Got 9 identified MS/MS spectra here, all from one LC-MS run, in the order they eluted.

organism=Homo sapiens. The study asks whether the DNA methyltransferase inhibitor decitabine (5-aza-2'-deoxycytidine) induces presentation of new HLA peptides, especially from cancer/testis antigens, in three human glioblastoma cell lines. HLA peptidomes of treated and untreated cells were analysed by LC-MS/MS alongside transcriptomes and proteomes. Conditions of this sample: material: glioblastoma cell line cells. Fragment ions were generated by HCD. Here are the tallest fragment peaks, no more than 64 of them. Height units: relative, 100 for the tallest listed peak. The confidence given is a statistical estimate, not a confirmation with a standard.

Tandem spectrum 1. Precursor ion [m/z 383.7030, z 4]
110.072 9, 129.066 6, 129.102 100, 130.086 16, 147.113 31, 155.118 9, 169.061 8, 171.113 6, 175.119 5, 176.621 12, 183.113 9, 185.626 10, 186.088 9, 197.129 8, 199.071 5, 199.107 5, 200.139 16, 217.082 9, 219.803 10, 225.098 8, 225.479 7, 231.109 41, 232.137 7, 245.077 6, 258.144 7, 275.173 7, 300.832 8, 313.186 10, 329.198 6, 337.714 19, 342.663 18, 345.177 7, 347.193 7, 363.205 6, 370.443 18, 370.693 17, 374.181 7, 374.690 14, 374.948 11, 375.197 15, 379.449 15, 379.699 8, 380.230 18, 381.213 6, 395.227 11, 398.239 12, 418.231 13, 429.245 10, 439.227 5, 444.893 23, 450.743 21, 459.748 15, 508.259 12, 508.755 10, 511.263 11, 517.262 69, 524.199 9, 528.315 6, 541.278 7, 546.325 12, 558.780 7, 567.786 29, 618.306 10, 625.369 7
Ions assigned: 147.113: y1 +K, 347.193: y3 +AE, 418.231: y4 +A, 546.325: y5 +K, 337.714: y6^2 +K, 225.479: y6^3, 395.227: y7^2 +D, 459.748: y8^2 +E, 517.262: y9^2 +D, 345.177: y9^3, 567.786: y10^2 +T, 618.306: y11^2 +T, 444.893: y12^3 +P, 200.139: b2 +KA, 398.239: b4 +PT, 129.102: y1-H2O, 130.086: y1-NH3, 258.144: y2-H2O, 528.315: y5-H2O, 329.198: y6-NH3^2, 450.743: y8-H2O^2, 508.259: y9-H2O^2, 558.780: y10-H2O^2, 183.113: b2-NH3, 380.230: b4-H2O, 381.213: b4-NH3, 379.449: precursor-NH3^4, 171.113: PT-CO internal, 199.071: TD-H2O internal, 199.107: PT internal, 217.082: TD internal, 245.077: DE internal, 379.699: precursor-NH3^4 M+1
Putative peptide: KAPTTDEDKKAAEK (confidence 90%)

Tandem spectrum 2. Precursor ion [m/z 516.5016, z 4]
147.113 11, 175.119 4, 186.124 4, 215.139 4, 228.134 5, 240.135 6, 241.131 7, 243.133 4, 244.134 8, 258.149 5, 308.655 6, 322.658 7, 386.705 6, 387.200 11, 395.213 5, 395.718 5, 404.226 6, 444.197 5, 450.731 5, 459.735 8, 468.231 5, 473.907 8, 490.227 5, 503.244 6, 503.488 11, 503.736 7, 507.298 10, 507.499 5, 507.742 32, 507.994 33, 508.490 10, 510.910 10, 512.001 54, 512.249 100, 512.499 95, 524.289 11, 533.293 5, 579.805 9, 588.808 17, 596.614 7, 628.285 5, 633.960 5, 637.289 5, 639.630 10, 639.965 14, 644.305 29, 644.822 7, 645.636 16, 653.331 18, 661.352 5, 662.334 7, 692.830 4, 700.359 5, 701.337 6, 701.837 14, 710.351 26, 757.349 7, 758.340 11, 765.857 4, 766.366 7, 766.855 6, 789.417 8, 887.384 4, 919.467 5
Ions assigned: 147.113: y1 +K, 533.293: y4 +EKE, 662.334: y5 +E, 395.718: y6^2 +K, 919.467: y7 +E, 524.289: y8^2 +K, 588.808: y9^2 +E, 653.331: y10^2 +E, 710.351: y11^2 +N, 473.907: y11^3, 387.200: b3 +TRE, 644.305: b5 +QE, 322.658: b5^2, 758.340: b6 +N, 887.384: b7 +E, 444.197: b7^2, 637.289: b10^2 +EKE, 701.337: b11^2 +K, 765.857: b12^2 +E, 510.910: b12^3, 596.614: b14^3 +EK, 639.630: b15^3 +E, 258.149: y2-H2O, 579.805: y9-H2O^2, 644.822: y10-NH3^2, 701.837: y11-NH3^2, 766.366: y12-NH3^2, 241.131: b2-NH3, 628.285: b10-H2O^2, 692.830: b11-NH3^2, 757.349: b12-NH3^2, 512.001: precursor-H2O^4, 512.249: precursor-NH3^4, 512.499: precursor-NH3^4 M+1, 639.965: b15^3 M+1
Putative peptide: TREQENEEKEKEEKEK (confidence 99%)

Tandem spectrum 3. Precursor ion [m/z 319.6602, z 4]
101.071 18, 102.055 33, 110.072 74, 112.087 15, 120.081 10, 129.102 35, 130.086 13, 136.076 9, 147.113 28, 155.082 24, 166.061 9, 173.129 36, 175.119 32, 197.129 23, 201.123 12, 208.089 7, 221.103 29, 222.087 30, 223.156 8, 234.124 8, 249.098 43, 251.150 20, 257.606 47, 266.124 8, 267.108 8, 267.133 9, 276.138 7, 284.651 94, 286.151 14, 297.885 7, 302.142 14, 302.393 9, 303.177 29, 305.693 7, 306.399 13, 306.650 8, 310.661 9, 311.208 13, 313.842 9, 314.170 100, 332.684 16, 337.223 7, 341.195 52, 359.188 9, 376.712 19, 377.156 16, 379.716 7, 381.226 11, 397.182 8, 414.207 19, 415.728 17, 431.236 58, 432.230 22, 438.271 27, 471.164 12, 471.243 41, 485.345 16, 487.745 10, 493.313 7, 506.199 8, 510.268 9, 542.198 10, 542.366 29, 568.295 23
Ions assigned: 175.119: y1 +R, 303.177: y2 +Q, 431.236: y3 +Q, 568.295: y4 +H, 284.651: y4^2, 341.195: y5^2 +L, 376.712: y6^2 +A, 267.108: b2 +EH, 286.151: y2-NH3, 414.207: y3-NH3, 276.138: y4-NH3^2, 332.684: y5-NH3^2, 432.230: y7-H2O^2, 249.098: b2-H2O, 377.156: b3-H2O, 506.199: b4-H2O, 102.055: a1, 223.156: LH-CO internal, 251.150: LH internal, 266.124: HQ internal, 314.170: EAL internal, 101.071: immonium Q, 110.072: immonium H, 112.087: immonium R-NH3
Putative peptide: EHQEALHQQR (confidence 99%)

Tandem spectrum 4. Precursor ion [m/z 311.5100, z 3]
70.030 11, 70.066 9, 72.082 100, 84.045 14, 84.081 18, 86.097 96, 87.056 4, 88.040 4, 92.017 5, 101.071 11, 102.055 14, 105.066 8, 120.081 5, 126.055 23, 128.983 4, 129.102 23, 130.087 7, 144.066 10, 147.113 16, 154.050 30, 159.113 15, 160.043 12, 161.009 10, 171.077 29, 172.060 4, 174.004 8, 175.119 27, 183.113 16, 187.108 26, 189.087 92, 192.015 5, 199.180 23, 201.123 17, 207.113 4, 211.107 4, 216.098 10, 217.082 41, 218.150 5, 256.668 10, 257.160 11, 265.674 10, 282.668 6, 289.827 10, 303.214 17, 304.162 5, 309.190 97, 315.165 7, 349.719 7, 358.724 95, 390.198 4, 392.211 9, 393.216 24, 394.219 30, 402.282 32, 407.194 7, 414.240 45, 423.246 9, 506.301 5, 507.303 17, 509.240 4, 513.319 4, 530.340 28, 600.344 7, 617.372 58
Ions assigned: 175.119: y1 +R, 303.214: y2 +K, 402.282: y3 +V, 530.340: y4 +Q, 265.674: y4^2, 617.372: y5 +S, 309.190: y5^2, 358.724: y6^2 +V, 423.246: y7^2 +E, 217.082: b2 +SE, 513.319: y4-NH3, 257.160: y4-NH3^2, 600.344: y5-NH3, 349.719: y6-H2O^2, 414.240: y7-H2O^2, 189.087: a2, 159.113: VS-CO internal, 187.108: VS internal, 216.098: SQ internal, 315.165: VSQ internal, 72.082: immonium V, 84.045: immonium E-H2O, 84.081: immonium K-NH3, 101.071: immonium Q, 102.055: immonium E
Putative peptide: SEVSQVKR (confidence 99%)

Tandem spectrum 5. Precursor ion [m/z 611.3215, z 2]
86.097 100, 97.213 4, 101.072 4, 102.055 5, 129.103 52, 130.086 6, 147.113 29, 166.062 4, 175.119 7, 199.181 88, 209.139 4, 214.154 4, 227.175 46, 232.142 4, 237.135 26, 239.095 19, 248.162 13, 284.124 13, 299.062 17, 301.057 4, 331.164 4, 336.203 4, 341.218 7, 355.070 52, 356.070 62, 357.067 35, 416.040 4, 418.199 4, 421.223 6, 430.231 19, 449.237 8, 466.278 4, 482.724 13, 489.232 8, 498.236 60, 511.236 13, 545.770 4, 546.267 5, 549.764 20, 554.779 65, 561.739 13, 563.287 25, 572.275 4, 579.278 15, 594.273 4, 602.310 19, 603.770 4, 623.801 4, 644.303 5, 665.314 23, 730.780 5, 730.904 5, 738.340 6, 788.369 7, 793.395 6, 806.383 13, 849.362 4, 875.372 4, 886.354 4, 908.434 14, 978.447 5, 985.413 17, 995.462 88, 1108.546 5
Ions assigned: 147.113: y1 +K, 248.162: y2 +T, 449.237: y4 +SN, 665.314: y6 +SE, 793.395: y7 +K, 908.434: y8 +D, 995.462: y9 +S, 498.236: y9^2, 1108.546: y10 +L, 554.779: y10^2, 227.175: b2 +IL, 129.103: y1-H2O, 130.086: y1-NH3, 978.447: y9-NH3, 489.232: y9-H2O^2, 545.770: y10-H2O^2, 546.267: y10-NH3^2, 199.181: a2, 602.310: precursor-H2O^2, 331.164: SDK internal, 86.097: immonium L/I, 102.055: immonium E
Putative peptide: ILSDKSESNTK (confidence 99%)

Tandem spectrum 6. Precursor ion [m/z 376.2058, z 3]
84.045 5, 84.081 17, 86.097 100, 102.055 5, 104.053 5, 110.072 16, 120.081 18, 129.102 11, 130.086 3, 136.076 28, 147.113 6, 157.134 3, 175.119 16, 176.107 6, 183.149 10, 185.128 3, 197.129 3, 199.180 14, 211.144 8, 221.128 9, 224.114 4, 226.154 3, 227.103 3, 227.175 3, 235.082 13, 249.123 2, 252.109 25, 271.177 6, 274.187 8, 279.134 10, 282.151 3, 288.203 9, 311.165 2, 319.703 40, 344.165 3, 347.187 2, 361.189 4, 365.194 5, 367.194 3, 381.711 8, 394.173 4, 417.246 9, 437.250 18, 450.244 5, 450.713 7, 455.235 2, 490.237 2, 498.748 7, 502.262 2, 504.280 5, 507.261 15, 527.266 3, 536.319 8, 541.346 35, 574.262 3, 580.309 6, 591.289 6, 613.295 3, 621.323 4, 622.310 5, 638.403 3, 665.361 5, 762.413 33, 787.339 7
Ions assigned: 175.119: y1 +R, 274.187: y2 +V, 437.250: y3 +Y, 536.319: y4 +V, 665.361: y5 +E, 762.413: y6 +P, 381.711: y6^2, 450.244: y7^2 +H, 507.261: y8^2 +N, 365.194: b3 +LNH, 591.289: b5 +PE, 498.748: y8-NH3^2, 574.262: b5-NH3, 224.114: NH-CO internal, 227.103: PE internal, 252.109: NH internal, 84.045: immonium E-H2O, 86.097: immonium L/I, 102.055: immonium E, 110.072: immonium H, 136.076: immonium Y
Putative peptide: LNHPEVYVR (confidence 99%)

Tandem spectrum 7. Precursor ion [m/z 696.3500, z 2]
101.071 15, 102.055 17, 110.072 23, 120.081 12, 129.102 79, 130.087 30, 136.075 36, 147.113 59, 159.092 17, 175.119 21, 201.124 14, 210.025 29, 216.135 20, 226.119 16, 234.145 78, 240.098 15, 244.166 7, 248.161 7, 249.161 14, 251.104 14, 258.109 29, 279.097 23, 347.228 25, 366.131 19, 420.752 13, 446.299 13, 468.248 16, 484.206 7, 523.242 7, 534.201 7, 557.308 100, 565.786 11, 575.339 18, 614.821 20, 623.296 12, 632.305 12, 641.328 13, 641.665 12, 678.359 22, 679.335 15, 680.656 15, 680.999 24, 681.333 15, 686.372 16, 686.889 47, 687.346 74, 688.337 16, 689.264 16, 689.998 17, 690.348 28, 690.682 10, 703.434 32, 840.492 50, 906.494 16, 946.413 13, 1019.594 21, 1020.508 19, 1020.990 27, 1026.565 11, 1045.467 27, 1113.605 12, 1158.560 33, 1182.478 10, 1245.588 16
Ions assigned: 147.113: y1 +K, 234.145: y2 +S, 347.228: y3 +L, 446.299: y4 +V, 575.339: y5 +E, 703.434: y6 +K, 840.492: y7 +H, 420.752: y7^2, 1026.565: y8 +W, 1113.605: y9 +S, 557.308: y9^2, 614.821: y10^2 +D, 279.097: b2 +YD, 366.131: b3 +S, 689.264: b5 +WH, 946.413: b7 +KE, 1045.467: b8 +V, 523.242: b8^2, 1158.560: b9 +L, 1245.588: b10 +S, 623.296: b10^2, 129.102: y1-H2O, 130.087: y1-NH3, 216.135: y2-H2O, 534.201: b4-H2O, 251.104: a2, 687.346: precursor-H2O^2, 201.124: LS internal, 102.055: immonium E, 110.072: immonium H, 136.075: immonium Y, 159.092: immonium W
Putative peptide: YDSWHKEVLSK (confidence 99%)

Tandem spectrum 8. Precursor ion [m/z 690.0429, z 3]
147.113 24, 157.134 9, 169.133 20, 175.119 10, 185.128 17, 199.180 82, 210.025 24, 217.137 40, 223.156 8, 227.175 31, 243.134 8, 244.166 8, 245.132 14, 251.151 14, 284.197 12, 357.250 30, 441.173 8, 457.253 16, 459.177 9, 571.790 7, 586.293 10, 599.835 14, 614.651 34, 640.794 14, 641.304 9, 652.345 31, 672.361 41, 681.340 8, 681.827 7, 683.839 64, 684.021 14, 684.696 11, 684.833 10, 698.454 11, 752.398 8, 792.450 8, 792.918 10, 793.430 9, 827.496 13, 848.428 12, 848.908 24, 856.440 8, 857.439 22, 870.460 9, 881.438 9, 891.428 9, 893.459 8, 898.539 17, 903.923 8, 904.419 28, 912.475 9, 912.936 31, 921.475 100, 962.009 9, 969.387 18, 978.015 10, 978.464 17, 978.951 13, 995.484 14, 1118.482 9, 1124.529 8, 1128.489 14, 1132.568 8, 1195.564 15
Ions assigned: 147.113: y1 +K, 357.250: y3 +PI, 698.454: y7, 827.496: y8 +E, 898.539: y9 +A, 599.835: y11^2 +YH, 792.918: y14^2 +EKE, 857.439: y15^2 +E, 921.475: y17^2 +GA, 614.651: y17^3, 978.015: y18^2 +L, 652.345: y18^3, 227.175: b2 +LL, 284.197: b3 +G, 870.460: b8, 856.440: b16^2, 848.428: y15-H2O^2, 912.475: y17-H2O^2, 199.180: a2
Putative peptide: LLGAEEKEYHAEGGKVPIK (confidence 99%)

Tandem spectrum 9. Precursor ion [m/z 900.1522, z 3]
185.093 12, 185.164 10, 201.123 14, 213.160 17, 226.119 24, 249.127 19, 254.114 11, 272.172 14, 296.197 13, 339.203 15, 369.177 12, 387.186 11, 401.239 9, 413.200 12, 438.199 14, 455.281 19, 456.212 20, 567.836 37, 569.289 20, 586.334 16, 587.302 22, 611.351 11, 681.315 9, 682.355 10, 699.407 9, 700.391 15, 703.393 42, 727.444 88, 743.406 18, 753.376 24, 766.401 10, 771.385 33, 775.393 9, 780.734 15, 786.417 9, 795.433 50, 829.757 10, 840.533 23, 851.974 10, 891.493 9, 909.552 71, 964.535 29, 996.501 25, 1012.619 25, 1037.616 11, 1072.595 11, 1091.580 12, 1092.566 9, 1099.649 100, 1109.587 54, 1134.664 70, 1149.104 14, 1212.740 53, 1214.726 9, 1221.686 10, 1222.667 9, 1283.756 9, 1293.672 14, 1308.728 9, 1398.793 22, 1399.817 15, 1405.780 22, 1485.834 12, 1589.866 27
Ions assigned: 272.172: y2 +PR, 586.334: y5 +SNL, 909.552: y8 +PLL, 455.281: y8^2, 1037.616: y10 +GA, 1134.664: y11 +P, 567.836: y11^2, 1221.686: y12 +S, 611.351: y12^2, 1308.728: y13 +S, 1405.780: y14 +P, 703.393: y14^2, 1589.866: y16 +PS, 795.433: y16^2, 851.974: y17^2 +L, 964.535: y19^2 +PQ, 771.385: b8, 996.501: b10 +PQ, 1109.587: b11 +L, 1293.672: b13 +PS, 753.376: b8-H2O, 1091.580: b11-H2O, 1092.566: b11-NH3, 185.093: PS internal, 201.123: SL internal, 226.119: PQ internal, 339.203: LPQ internal, 369.177: PSPS internal, 456.212: PSPSS internal
Putative peptide: APSLDSSLPQLPSPSSPGAPLLSNLPR (confidence 90%)